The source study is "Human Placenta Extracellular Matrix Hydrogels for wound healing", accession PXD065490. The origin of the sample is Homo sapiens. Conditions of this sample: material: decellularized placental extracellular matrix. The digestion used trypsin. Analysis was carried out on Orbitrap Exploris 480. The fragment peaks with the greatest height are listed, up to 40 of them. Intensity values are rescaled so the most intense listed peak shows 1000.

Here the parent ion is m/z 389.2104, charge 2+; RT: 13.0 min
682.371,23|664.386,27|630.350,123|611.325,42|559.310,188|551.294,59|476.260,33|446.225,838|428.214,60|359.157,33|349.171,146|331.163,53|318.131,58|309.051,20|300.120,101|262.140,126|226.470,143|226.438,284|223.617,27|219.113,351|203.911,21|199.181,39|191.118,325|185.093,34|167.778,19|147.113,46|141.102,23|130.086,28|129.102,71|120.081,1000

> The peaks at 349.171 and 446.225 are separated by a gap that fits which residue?
Subtraction gives 97.054, which matches the residue mass of proline (P) (97.053).

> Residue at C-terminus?
That is lysine (K).

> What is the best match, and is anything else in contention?
FAIPSDK
Confidence in the match: very high

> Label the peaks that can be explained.
m/z 147.113: y1
m/z 262.140: y2
m/z 349.171: y3
m/z 446.225: y4
m/z 223.617: y4++
m/z 559.310: y5
m/z 630.350: y6
m/z 219.113: b2
m/z 129.102: y1-H2O
m/z 130.086: y1-NH3
m/z 331.163: y3-H2O
m/z 428.214: y4-H2O
m/z 191.118: a2
m/z 185.093: int. PS
m/z 300.120: int. PSD
m/z 120.081: immonium F

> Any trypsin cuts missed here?
No missed cleavages.

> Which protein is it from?
Serine protease HTRA1 (HTRA1, Q92743), residues 353 to 359.

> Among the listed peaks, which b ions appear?
b2.